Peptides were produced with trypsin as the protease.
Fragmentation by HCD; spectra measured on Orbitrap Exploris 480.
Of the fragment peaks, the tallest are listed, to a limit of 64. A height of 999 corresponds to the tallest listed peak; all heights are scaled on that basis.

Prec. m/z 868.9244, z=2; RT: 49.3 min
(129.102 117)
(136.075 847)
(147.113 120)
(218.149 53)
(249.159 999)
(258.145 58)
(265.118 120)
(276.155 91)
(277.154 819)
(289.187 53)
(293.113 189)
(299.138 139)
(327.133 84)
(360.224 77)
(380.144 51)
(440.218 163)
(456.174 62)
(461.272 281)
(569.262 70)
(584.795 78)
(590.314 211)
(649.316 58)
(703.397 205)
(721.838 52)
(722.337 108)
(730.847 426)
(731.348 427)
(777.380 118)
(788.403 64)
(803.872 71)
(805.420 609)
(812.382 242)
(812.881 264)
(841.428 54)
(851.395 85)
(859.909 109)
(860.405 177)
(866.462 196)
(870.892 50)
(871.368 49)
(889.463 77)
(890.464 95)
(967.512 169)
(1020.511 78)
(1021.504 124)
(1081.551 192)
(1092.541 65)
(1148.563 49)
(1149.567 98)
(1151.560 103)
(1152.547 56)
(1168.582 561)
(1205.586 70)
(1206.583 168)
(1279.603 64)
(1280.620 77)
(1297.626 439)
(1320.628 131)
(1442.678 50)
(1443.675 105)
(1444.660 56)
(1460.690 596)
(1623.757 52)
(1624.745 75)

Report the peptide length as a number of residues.
Residues: 14.

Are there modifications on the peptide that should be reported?
No.

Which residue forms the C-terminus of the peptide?
Lysine, i.e. K.

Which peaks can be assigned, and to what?
129.102 = y1-H2O, 136.075 = Y immonium, 147.113 = y1, 249.159 = a2, 258.145 = y2-H2O, 265.118 = TY internal, 276.155 = y2, 277.154 = b2, 293.113 = YE internal, 299.138 = YY-CO internal, 327.133 = YY internal, 380.144 = YES internal, 440.218 = b3, 456.174 = YYE internal, 461.272 = y4, 569.262 = b4, 584.795 = y10++, 590.314 = y5, 649.316 = y11++, 703.397 = y6, 721.838 = y12-H2O++, 722.337 = b12-H2O++, 730.847 = y12++, 731.348 = b12++, 803.872 = y13-NH3++, 812.382 = y13++, 812.881 = y13++ iso1, 859.909 = precursor-H2O++, 860.405 = precursor-NH3++, 866.462 = y7, 967.512 = y8, 1081.551 = y9, 1151.560 = y10-NH3, 1168.582 = y10, 1297.626 = y11, 1442.678 = y12-H2O, 1443.675 = b12-H2O, 1444.660 = b12-NH3, 1460.690 = y12, 1623.757 = y13

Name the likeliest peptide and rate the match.
IYYESNTYLEGKEK (99%)
Probable second peptide in the scan: GSSGGANGGAMTDAEIAAAK, charge 2, m/z 868.40; its peaks: 218.149 = y2, 289.187 = y3, 360.224 = y4, 889.463 = y9, 1148.563 = y12, 1205.586 = y13